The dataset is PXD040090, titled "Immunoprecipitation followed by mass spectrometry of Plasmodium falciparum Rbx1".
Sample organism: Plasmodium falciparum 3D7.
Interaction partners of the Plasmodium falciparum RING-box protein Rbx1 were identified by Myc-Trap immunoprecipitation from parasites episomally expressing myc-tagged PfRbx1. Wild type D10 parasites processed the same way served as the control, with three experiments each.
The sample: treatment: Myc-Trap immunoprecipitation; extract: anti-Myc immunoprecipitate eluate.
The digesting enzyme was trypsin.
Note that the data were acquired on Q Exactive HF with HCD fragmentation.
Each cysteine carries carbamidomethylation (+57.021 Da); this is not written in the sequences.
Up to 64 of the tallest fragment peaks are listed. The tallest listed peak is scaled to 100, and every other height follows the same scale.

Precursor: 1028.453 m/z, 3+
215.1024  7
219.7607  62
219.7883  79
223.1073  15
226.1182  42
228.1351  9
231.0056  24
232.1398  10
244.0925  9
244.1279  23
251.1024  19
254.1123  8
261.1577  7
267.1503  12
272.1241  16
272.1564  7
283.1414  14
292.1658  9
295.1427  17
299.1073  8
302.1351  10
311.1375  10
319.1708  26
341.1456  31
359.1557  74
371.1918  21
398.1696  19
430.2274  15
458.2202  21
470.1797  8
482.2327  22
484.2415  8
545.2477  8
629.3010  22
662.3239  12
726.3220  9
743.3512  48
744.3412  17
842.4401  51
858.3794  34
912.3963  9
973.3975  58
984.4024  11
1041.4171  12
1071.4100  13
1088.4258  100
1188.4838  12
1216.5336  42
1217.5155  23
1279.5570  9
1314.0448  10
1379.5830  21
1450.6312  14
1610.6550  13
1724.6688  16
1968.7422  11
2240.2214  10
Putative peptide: DKDVSYFFLNENCAYKN(deam)DDNFYSGR isolated at M+1 (good, 90%)
Mods: deamidation on N17; Calculated mass: 3081.3087 Da; Explained intensity: 67%; Backbone bonds with an ion: 18 of 24; From protein: Serine/threonine protein kinase VPS15, putative (PF3D7_0823000, Q8IB64); Protein positions: 222-246; Residues the ladder does not order: D1-K2, Y6-L9, N10-E11, G24-R25
Peak labels:
mz,ion
1088.43,y9
359.16,b3
973.40,y8
743.35,y6
1216.53,y10
226.12,b2-H2O
858.38,y7
341.15,b3-H2O
319.17,y3
244.13,b2
629.30,y5
482.23,y4
1379.58,y11
458.22,b4
251.10,int(SY)
398.17,int(SYF)
295.14,int(FF)
1724.67,y14
223.11,int(SY-CO)
430.23,a4
1450.63,y12
283.14,int(YF-CO)
1071.41,y9-NH3
1610.66,y13
267.15,int(FF-CO)
984.40,y16++
302.14,int(DVS)
232.14,y2
311.14,int(YF)
228.14,int(LN)
244.09,int(NE)
726.32,y6-NH3
292.17,int(YK)
545.25,b5
261.16,int(FL)
215.10,int(DV)